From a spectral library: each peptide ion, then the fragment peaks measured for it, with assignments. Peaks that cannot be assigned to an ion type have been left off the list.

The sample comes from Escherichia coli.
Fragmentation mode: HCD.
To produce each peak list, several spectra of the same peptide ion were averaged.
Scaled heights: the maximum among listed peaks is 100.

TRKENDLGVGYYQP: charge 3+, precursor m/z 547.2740
116.072,72 y1
136.077,100 Imm-Y
226.120,7 y2-H2O
227.104,15 y2-NH3
292.132,9 int YQ
507.276,3 b9(2+)
526.780,4 b10-H2O(2+)
535.787,9 b10(2+)
608.314,7 b11-H2O(2+)
617.319,12 b11(2+)
744.367,6 b6
857.452,3 b7
914.474,4 b8
1013.543,5 b9
1070.564,9 b10
1205.633,3 a11
1233.629,8 b11
Match confidence: high

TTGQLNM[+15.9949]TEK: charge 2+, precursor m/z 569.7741
101.071,26 Imm-Q
102.055,8 Imm-E
129.102,32 y1-H2O
130.086,100 y1-NH3
147.113,32 y1
175.107,79 a2
185.092,26 b2-H2O
203.102,39 b2
242.114,11 b3-H2O
258.145,12 y2-H2O
276.155,9 y2
287.134,9 int TGQ
377.204,19 y3
460.242,14 y4-CH4SO
524.239,16 y4
574.283,27 y5-CH4SO
638.281,25 y5
687.366,25 y6-CH4SO
751.366,18 y6
872.447,31 y8-CH4SO
936.454,36 y8
Match confidence: high

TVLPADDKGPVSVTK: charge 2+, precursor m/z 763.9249
129.101,13 y1-H2O
147.112,8 y1
173.126,59 a2
201.121,83 b2
248.158,23 y2
284.122,9 int PAD
314.206,13 b3
399.148,12 int PADD
523.283,10 y10(2+)
598.318,7 y12-H2O(2+)
607.320,100 y12(2+)
630.374,12 y6
654.859,9 y13-H2O(2+)
663.858,35 y13(2+)
687.397,28 y7
815.498,13 y8
1045.536,12 y10
1116.589,11 y11
1213.626,97 y12
Match confidence: high